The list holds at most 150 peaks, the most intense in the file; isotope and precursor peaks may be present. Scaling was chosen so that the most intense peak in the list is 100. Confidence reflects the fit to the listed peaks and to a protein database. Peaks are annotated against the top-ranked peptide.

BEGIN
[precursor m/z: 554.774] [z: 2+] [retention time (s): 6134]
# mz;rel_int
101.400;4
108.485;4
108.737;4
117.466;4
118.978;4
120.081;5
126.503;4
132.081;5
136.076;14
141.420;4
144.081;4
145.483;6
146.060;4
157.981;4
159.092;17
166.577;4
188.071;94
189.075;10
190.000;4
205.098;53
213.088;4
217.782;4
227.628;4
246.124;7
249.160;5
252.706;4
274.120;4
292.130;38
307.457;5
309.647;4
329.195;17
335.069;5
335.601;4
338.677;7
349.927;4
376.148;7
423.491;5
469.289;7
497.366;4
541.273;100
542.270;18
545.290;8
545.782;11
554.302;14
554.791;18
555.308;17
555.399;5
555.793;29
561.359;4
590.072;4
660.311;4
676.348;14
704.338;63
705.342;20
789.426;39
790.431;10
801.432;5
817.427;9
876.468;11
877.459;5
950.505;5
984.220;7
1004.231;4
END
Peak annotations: y1 +W (205.098) | y2 +S (292.130) | b3 +ATR (329.195) | b5 +PD (541.273) | b6 +Y (704.338) | b7 +I (817.427) | y2-18 (274.120) | a7 (789.426) | int PD (213.088) | imm Y (136.076) | imm W (159.092) | b6 isotope (705.342) | a7 isotope (790.431)
Sequence: ATRPDYISW
Probability: 0.99
Calculated monoisotopic mass: 1107.5349 Da | Backbone bonds with an ion: 5 of 8 | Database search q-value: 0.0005 | Protein match: Tubulin gamma-1 chain (TUBG1, P23258) | Measured neutral mass: 1107.533 Da | Residues whose order the peaks leave open: A1-R3, P4-D5

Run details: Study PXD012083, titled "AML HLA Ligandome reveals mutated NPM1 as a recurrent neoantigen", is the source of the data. The sample originates from Homo sapiens. No enzymatic digestion preceded the measurement of these peptides. For these spectra the fragmentation method was HCD.